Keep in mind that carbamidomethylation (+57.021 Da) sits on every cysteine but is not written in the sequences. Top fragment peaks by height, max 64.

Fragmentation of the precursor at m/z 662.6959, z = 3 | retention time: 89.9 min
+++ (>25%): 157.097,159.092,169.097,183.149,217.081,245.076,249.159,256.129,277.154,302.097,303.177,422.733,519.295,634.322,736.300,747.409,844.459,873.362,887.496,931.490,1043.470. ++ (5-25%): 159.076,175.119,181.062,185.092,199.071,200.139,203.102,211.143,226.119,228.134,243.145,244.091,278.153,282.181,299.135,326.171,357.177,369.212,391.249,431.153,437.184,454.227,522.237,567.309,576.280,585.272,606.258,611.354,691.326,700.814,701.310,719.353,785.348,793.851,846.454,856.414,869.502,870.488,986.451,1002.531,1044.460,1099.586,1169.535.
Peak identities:
y_2: 278.153
y_6: 634.322
y_7: 747.409
y_8: 844.459
y_8++: 422.733
y_9: 931.490
y_10: 1002.531
y_11: 1099.586
b_2: 277.154
b_4: 519.295
b_8: 887.496
b_17-NH3++: 846.454
a_2: 249.159
internal-DGA: 244.091
internal-ASP: 256.129
internal-PLA: 282.181
internal-PLD: 326.171
internal-LDGA: 357.177
internal-PLAS: 369.212
internal-PLDGA: 454.227
internal-PLDGAL: 567.309
Top candidate: YINKPLASPASPLDGALMK
Confidence in the match: confident, 99%
Modifications: none; Chemical formula: C90H148N22O26S; Monoisotopic mass: 1985.0656 Da; Mass error: +0.1 ppm; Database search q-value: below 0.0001; Observed mass: 1985.066 Da
Probably mixed in: DEGVWDELGLHCSANER/3 at m/z 662.96, with y_1 175.119, b_2 245.076, b_3 302.097, y_6 736.300, y_7 873.362, y_8 986.451, y_9 1043.470

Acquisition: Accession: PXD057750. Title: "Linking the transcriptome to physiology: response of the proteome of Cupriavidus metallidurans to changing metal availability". Species: Cupriavidus metallidurans CH34. Sample conditions: medium: Tris-buffered mineral salt medium with sodium gluconate. Peptides were produced with trypsin as the protease. Recorded with HCD fragmentation (instrument: Orbitrap Exploris 480).